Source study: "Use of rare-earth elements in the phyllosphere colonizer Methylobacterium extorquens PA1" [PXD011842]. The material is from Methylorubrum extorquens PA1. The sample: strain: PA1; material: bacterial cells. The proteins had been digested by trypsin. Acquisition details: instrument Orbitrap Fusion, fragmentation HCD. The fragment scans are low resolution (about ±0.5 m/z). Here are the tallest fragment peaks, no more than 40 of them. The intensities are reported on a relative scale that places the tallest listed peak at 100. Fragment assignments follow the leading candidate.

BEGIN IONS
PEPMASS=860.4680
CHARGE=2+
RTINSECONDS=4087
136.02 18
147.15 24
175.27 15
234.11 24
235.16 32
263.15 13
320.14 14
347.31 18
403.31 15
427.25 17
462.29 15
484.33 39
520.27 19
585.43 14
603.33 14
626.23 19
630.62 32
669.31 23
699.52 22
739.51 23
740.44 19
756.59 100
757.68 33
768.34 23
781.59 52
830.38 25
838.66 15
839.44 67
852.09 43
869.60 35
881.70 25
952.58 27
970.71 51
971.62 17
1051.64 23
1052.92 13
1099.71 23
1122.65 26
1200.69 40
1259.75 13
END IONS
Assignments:
mz,ion
175.27,y1
484.33,y4
585.43,y5
699.52,y6
756.59,y7
869.60,y8
970.71,y9
1099.71,y10
1200.69,y11
263.15,b2
320.14,b3
520.27,b5
739.51,y7-NH3
952.58,y9-H2O
603.33,b6-H2O
235.16,a2
136.02,immonium Y
757.68,y7+i
971.62,y9+i
Sequence: VYGSITETIGNTPLVR
Confidence: 0.99
Runners-up: none in contention
Calculated mass: 1718.9203 Da | Mass error: +0.7 ppm | Matched intensity: 51% | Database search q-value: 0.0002 | Measured neutral mass: 1718.921 Da | Order not fixed by the main ion series: V1-Y2, S4-I5, P13-V15